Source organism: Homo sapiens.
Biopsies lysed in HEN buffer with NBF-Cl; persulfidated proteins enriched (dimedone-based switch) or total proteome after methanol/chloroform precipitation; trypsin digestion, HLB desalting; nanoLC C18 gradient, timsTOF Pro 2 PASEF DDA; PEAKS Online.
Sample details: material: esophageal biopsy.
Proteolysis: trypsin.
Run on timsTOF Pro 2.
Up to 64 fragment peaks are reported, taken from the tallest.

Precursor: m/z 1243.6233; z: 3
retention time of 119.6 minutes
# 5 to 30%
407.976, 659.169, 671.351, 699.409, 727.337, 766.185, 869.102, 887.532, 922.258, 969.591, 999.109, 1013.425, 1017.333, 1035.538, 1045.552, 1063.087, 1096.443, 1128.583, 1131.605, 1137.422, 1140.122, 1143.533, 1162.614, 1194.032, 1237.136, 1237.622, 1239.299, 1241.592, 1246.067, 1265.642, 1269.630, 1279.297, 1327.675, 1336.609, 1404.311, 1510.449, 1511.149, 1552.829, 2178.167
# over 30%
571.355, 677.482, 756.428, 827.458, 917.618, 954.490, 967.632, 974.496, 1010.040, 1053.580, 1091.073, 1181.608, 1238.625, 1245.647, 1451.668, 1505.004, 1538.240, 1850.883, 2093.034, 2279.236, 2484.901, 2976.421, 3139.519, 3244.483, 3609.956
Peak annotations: y5 = 571.355 | y6 = 699.409 | y7 = 756.428 | y8 = 827.458 | y9 = 974.496 | y10 = 1045.552 | y13 = 1336.609 | y14 = 1451.668 | y19 = 1850.883 | y31 = 2976.421 | y32++ = 1538.240 | b10 = 954.490 | b11 = 1053.580 | b12 = 1181.608 | b16 = 1552.829 | y27-H2O++ = 1265.642 | b11-H2O = 1035.538 | prec-H2O+++ = 1237.622
Top candidate: AQAALQAVNSVQSGNLALAASAAAVDAGM(diox)AM(ox)AGQSPVLR
Assignment confidence: about even, 40%
Neutral mass: 3727.848 Da